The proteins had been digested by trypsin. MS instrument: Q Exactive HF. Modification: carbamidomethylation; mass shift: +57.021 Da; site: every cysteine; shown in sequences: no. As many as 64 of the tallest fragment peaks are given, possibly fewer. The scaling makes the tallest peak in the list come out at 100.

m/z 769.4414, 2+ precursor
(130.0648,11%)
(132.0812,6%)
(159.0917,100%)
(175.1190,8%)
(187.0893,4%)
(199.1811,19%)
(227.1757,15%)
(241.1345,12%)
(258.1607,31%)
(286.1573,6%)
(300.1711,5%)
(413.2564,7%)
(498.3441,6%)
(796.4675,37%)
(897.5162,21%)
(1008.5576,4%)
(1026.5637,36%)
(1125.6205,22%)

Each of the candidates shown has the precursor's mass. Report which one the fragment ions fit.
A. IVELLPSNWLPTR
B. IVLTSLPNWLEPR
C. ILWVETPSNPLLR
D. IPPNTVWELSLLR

Option C. Compare the matched b and y ions: 1 for A, 1 for B, 8 for C and 1 for D.

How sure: 99%
Peak identities: y1 +R at 175.1190, y4 +PLL at 498.3441, y7 +PSN at 796.4675, y8 +T at 897.5162, y9 +E at 1026.5637, y10 +V at 1125.6205, b2 +IL at 227.1757, b3 +W at 413.2564, y9-18 at 1008.5576, a2 at 199.1811, internal-WV-28 at 258.1607, internal-WV at 286.1573, internal-LW at 300.1711, immonium W at 159.0917